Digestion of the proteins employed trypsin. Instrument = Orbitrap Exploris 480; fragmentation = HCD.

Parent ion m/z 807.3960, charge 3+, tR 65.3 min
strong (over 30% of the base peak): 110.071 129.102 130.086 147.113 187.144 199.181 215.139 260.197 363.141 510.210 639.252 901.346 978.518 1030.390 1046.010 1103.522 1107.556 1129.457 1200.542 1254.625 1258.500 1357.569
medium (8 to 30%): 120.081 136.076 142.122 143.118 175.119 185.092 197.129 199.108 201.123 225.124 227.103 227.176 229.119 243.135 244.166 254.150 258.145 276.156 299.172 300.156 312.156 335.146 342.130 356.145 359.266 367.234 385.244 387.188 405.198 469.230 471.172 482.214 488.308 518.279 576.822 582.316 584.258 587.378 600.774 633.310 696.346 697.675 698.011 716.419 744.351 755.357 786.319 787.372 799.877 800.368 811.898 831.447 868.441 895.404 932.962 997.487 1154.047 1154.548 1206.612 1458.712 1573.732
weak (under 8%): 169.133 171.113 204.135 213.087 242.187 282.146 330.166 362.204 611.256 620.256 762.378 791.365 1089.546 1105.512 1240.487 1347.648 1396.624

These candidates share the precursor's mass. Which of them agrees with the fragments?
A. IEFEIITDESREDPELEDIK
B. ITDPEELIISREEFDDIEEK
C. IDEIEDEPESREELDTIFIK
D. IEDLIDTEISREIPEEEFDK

B; ITDPEELIISREEFDDIEEK. Matches among the b and y ions: 5 for A, 17 for B, 5 for C and 4 for D.

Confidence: high
Ions assigned: 120.081 -> F immonium | 129.102 -> y1-H2O | 130.086 -> y1-NH3 | 147.113 -> y1 | 187.144 -> a2 | 197.129 -> b2-H2O | 215.139 -> b2 | 258.145 -> y2-H2O | 276.156 -> y2 | 312.156 -> b3-H2O | 330.166 -> b3 | 342.130 -> int(DPE) | 356.145 -> int(PEE) | 387.188 -> y3-H2O | 405.198 -> y3 | 469.230 -> int(PEEL) | 471.172 -> int(DPEE) | 518.279 -> y4 | 582.316 -> int(PEELI) | 633.310 -> y5 | 697.675 -> y17³⁺ | 698.011 -> y17³⁺+i | 755.357 -> y12²⁺ | 811.898 -> y13²⁺ | 868.441 -> y14²⁺ | 895.404 -> y7 | 932.962 -> y15²⁺ | 997.487 -> y16²⁺ | 1046.010 -> y17²⁺ | 1103.522 -> y18²⁺ | 1154.047 -> y19²⁺ | 1154.548 -> y19²⁺+i | 1396.624 -> y11